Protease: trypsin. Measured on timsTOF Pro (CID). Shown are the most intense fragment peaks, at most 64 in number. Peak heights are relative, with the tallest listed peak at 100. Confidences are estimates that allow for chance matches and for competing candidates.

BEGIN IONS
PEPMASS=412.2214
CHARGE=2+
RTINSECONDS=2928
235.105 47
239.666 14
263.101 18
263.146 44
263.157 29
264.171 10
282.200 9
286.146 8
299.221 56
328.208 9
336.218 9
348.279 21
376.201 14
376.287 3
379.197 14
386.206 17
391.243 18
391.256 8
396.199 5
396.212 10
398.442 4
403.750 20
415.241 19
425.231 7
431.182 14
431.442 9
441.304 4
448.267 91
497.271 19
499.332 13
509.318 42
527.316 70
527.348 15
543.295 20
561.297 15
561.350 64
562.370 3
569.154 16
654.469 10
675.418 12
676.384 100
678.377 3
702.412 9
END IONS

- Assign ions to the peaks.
  235.105 -> a2; 263.101 -> b2; 263.146 -> y2; 286.146 -> internal DLG; 391.243 -> y3; 448.267 -> y4; 543.295 -> b5-H2O; 561.350 -> y5; 676.384 -> y6

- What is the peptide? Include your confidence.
  FDLGKLM, probability 0.95

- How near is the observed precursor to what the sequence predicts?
  By calculation the m/z is 412.2228, which means an error of -3.3 ppm.

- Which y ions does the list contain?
  y2, y3, y4, y5 and y6.

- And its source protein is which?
  Small ribosomal subunit protein eS1z (RPS3AA, Q9CAV0), residues 223 to 229 (shared; other genes: 4).

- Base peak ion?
  That peak, m/z 676.384, is y6: the last 6 residues (DLGKLM), charge 1+.